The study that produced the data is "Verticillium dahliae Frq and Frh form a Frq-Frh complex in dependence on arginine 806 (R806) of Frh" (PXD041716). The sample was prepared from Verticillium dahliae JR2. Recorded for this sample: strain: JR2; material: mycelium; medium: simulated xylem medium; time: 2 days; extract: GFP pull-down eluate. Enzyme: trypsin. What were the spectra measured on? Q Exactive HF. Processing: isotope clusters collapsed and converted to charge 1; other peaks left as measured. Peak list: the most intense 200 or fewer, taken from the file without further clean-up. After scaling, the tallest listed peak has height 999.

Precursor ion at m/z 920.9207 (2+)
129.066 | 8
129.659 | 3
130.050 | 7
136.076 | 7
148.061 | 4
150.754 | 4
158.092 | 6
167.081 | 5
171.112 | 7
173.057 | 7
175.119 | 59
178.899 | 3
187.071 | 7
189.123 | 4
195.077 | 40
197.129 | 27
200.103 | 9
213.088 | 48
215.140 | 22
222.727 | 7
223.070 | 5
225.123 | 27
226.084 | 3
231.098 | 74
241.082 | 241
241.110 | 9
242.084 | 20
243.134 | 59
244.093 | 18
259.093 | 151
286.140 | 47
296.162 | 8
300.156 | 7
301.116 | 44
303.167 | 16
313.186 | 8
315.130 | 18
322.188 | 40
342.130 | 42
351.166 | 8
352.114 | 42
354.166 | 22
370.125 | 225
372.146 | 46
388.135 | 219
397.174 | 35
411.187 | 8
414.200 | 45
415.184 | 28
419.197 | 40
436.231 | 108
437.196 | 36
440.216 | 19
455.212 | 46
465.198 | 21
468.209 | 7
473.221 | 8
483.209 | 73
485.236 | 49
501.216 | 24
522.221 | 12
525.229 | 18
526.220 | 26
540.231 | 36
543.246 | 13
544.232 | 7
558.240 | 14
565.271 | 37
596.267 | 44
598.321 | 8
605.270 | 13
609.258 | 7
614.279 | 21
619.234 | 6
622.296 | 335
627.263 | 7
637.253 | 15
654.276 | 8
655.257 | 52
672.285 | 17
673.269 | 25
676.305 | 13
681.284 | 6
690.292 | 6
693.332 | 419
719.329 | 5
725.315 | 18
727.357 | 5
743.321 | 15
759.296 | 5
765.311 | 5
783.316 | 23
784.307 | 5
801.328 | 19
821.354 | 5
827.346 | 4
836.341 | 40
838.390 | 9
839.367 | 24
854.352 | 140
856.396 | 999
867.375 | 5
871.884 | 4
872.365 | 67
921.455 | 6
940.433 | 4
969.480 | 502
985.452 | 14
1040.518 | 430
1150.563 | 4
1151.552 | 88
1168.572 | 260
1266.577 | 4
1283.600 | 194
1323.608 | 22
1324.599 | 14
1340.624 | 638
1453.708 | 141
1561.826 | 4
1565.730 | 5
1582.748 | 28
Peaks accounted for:
m/z 129.066: int(AG)
m/z 136.076: imm. Y
m/z 158.092: y1-NH3
m/z 171.112: int(LG)
m/z 173.057: int(GD)
m/z 175.119: y1
m/z 187.071: int(GE)
m/z 200.103: int(QA)
m/z 215.140: int(EL-CO)
m/z 225.123: int(EL-H2O)
m/z 231.098: a2
m/z 241.082: b2-H2O
m/z 242.084: b2-H2O isotope
m/z 243.134: int(EL)
m/z 244.093: int(DQ)
m/z 259.093: b2
m/z 286.140: int(LGD)
m/z 300.156: int(ELG)
m/z 301.116: int(GDQ)
m/z 313.186: int(QAI)
m/z 315.130: int(DQA)
m/z 322.188: y2
m/z 370.125: b3-H2O
m/z 388.135: b3
m/z 414.200: int(LGDQ)
m/z 415.184: int(ELGD)
m/z 436.231: y3
m/z 473.221: a4
m/z 483.209: b4-H2O
m/z 501.216: b4
m/z 540.231: b5-H2O
m/z 558.240: b5
m/z 565.271: y4
m/z 605.270: y5-NH3
m/z 622.296: y5
m/z 655.257: b6-H2O
m/z 673.269: b6
m/z 676.305: y6-NH3
m/z 693.332: y6
m/z 727.357: y13++
m/z 783.316: b7-H2O
m/z 784.307: b7-NH3
m/z 801.328: b7
m/z 838.390: y7-H2O
m/z 839.367: y7-NH3
m/z 854.352: b8-H2O
m/z 856.396: y7
m/z 872.365: b8
m/z 969.480: y8
m/z 985.452: b9
m/z 1040.518: y9
m/z 1150.563: y10-H2O
m/z 1151.552: y10-NH3
m/z 1168.572: y10
m/z 1266.577: y11-NH3
m/z 1283.600: y11
m/z 1323.608: y12-NH3
m/z 1340.624: y12
m/z 1453.708: y13
m/z 1565.730: y14-NH3
m/z 1582.748: y14
ID: EEELGDQAIYAGENFR
Reliability: secure, 99%
Chemical formula: C79H117N21O30
Calculated mass: 1839.8275 Da
Error: -0.4 ppm
Explained intensity: 86%
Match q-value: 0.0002
Protein's organism: Verticillium dahliae
Neutral mass: 1839.827 Da
Order taken from the database: none